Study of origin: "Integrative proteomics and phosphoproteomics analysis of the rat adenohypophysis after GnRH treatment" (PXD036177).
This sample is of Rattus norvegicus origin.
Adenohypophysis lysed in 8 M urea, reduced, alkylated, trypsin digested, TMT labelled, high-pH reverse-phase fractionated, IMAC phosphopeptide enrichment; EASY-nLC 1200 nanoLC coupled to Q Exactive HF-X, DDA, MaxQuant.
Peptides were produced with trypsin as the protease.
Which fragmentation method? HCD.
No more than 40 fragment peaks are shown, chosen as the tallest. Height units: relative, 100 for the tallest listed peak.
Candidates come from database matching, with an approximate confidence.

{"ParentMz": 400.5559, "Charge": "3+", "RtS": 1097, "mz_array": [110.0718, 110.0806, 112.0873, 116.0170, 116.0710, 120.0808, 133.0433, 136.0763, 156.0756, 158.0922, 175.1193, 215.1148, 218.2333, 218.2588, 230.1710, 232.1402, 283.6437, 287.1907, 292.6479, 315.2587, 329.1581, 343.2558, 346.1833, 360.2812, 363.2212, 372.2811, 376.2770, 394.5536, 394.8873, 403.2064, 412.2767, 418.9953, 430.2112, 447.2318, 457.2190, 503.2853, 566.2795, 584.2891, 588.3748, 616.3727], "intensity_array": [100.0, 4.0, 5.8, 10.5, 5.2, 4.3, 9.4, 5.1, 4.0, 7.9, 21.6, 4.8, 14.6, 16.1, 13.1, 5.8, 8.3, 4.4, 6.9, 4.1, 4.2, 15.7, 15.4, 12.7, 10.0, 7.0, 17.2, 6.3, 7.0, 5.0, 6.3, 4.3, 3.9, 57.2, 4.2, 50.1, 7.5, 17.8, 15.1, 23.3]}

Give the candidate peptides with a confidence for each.
[TMT6plex]-IC[Carbamidomethyl]IHTNGR, very strong, 99%

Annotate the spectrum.
  110.07 H immonium
  447.23 y4+
  503.29 b2+
  616.37 b3+
  175.12 y1+
  584.29 y5+
  343.26 b1+
  346.18 y3+
  588.37 a3+
  230.17 whole tag
  133.04 C(cam) immonium
  283.64 y5-H2O++
  158.09 y1-NH3+
  566.28 y5-H2O+
  394.89 parent-H2O+++ isotope
  292.65 y5++
  394.55 parent-H2O+++
  232.14 y2+
  112.09 R-NH3 immonium
  215.11 y2-NH3+
  329.16 y3-NH3+
  315.26 a1+

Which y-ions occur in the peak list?
y1, y2, y3, y4 and y5.